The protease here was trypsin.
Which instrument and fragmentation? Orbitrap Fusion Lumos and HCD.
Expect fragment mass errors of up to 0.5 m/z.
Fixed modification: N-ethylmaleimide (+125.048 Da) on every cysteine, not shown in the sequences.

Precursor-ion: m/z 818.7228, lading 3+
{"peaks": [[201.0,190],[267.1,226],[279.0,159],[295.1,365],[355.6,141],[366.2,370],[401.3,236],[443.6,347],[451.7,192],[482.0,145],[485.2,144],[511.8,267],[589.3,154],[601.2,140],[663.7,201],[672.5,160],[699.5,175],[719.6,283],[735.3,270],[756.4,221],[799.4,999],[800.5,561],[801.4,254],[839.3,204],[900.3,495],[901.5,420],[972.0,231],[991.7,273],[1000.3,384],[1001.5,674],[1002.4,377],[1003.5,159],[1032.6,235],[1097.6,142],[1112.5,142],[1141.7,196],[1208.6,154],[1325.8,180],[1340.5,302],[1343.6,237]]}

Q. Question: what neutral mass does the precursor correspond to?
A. Applying (m/z − 1.00728) × 3 yields 2453.147 Da.

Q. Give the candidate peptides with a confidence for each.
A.
1. FFAFWGQDINNLTTPLECGR	99%

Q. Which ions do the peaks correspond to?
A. 267.1 = a2, 295.1 = b2, 366.2 = b3, 589.3 = y4, 719.6 = y12-H2O 2+, 756.4 = b6, 799.4 = y6, 800.5 = y6 13C, 900.3 = y7, 1001.5 = y8, 1002.4 = y8 13C, 1112.5 = b9, 1208.6 = b10-H2O, 1340.5 = b11

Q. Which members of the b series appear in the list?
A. b2, b3, b6, b9 and b11.

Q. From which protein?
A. Pyruvate dehydrogenase phosphatase regulatory subunit, mitochondrial (PDPR, Q8NCN5, Homo sapiens), residues 718 to 737.

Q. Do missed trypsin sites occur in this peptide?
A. No missed cleavages.